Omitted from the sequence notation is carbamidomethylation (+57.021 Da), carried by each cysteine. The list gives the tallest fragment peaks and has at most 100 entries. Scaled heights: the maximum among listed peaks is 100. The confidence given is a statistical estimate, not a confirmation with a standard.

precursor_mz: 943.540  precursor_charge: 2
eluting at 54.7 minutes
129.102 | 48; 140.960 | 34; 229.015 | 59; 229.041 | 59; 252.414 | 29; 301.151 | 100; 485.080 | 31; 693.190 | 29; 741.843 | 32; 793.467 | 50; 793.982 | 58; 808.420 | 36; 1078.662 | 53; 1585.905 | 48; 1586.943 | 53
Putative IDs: {"KPVSAVKPTVAPPLAEPGAG": "possible"}
Neutral mass: 1885.065 Da
Peak identities: 301.151 = y4 | 808.420 = y9 | 1078.662 = b11 | 793.467 = b16++

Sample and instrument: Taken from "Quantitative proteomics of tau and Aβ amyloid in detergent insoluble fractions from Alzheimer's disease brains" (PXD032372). The sample was prepared from Homo sapiens. Experimental condition: material: frontal cortex; clinical group: Alzheimer's disease. Digestion enzyme: Lys-N. The mass spectrometer used was Orbitrap Eclipse, with HCD as the fragmentation method.